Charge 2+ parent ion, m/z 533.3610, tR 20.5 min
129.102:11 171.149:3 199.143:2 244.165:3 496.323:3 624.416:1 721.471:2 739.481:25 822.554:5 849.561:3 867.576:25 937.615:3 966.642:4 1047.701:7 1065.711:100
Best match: VVKPKKAAPK
Reliability: 0.90
Mods: none
Matched intensity: 92%
Bond coverage: 4 of 9
Protein match: Histone H1.2 (H1-2, P16403)
Residues: 202-211
Species: Homo sapiens
Measured neutral mass: 1064.707 Da
Residues whose order the peaks leave open: P4-A8, P9-K10
Annotated peaks:
129.102 11 y1-H2O
171.149 3 a2
199.143 2 b2
244.165 3 y2
496.323 3 int PKKAA
624.416 1 ?
721.471 2 ?
739.481 25 y7
822.554 5 b8
849.561 3 ?
867.576 25 y8
937.615 3 ?
966.642 4 y9
1047.701 7 ?
1065.711 100 p

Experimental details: The analysed material came from Homo sapiens. Detergent lysis, W6/32 anti-HLA class I immunoprecipitation, acid elution, reversed-phase prefractionation pooled into two fractions (odd/even), nano-UPLC-MS/MS on Orbitrap Fusion Lumos, unspecific cleavage, label-free. The sample: strain: Jurkat; material: cells; health: T-cell acute lymphoblastic leukemia; treatment: lysis with sodium deoxycholate; dose: 0.25% (w/v); extract: HLA class I immunoprecipitation (W6/32); fraction: pooled odd fractions. Prep note: protease digestion skipped. Acquisition was done on Orbitrap Fusion Lumos.